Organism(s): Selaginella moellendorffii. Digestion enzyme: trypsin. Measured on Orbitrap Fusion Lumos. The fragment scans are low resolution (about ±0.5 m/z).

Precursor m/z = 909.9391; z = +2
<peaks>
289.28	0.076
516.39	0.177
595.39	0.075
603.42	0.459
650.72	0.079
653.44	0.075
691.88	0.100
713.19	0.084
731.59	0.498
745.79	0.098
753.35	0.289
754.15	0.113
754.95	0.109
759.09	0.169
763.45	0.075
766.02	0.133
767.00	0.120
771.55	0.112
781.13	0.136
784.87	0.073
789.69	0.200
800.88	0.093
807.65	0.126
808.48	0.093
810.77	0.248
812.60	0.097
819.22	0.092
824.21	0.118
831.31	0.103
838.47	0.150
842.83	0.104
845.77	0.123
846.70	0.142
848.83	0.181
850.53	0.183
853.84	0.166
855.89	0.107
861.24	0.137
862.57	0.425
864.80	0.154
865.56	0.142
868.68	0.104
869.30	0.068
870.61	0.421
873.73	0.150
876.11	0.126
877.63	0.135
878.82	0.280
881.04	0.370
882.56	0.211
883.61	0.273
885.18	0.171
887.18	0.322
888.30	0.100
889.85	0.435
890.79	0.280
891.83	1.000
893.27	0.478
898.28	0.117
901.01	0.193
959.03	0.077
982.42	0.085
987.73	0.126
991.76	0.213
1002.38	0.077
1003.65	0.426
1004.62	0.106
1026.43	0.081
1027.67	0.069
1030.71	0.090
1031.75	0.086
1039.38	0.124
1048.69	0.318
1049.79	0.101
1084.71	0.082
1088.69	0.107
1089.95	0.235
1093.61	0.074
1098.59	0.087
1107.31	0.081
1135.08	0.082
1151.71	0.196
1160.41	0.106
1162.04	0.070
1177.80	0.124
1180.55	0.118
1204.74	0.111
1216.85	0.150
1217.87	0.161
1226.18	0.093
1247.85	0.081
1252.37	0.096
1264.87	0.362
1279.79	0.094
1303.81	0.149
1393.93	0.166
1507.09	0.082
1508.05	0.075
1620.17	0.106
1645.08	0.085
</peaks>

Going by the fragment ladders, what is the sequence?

The uncharged mass of the precursor at m/z 909.9391 (2+) is 1817.864 Da.

The y series is read from the C-terminus and starts from water plus a proton (19.018):
y2 289.28: +270.26 = a mass that would fit N + R
y4 516.39: +227.11 = a mass that would fit A + R, or K/Q + V, or L/I + N
y5 603.42: +87.03 = S
y6 731.59: +128.17 = K/Q
y7 862.57: +130.98 = M
y8 991.76: +129.19 = E
y9 1048.69: +56.93 = G
y10 1177.80: +129.11 = E
y11 1264.87: +87.07 = S
y12 1393.93: +129.06 = E
The gap from the last y ion to the whole peptide (MH+) is 424.94, which corresponds to unidentified residues

b ions: N-terminus first, starting mass one proton (1.007):
b(n) 771.55: +770.54 = unidentified residues
b(n) 1088.69: +317.14 = a mass that would fit M + W
b(n) 1216.85: +128.16 = K/Q
b(n) 1303.81: +86.96 = S
b(n) 1645.08: +341.27 = unidentified residues
Subtract the last b ion from the whole peptide (MH+, less water): 155.78 = R

Across the two ladders, b 1645.08 to the complement of y 289.28: 114.48 = N

That gives (424.94 Da)ESEGEM(K/Q)S(227.11 Da)NR; these steps do not settle the rest.

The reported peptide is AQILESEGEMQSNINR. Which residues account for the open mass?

The gap of 424.94 is AQIL, calculated 425.264.
The gap of 227.11 is NI, calculated 227.127.
Peptide mass: 1817.858 Da (calculated).

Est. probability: 99%
Explained peaks:
| m/z | ion |
|---|---|
| 289.28 | y2 |
| 516.39 | y4 |
| 603.42 | y5 |
| 731.59 | y6 |
| 862.57 | y7 |
| 991.76 | y8 |
| 1048.69 | y9 |
| 1177.80 | y10 |
| 1264.87 | y11 |
| 1393.93 | y12 |
| 771.55 | b7 |
| 1088.69 | b10 |
| 1216.85 | b11 |
| 1303.81 | b12 |
| 1645.08 | b15 |
| 810.77 | y14++ or b8-H2O |
| 901.01 | precursor-H2O++ |
| 1049.79 | y9 M+1 |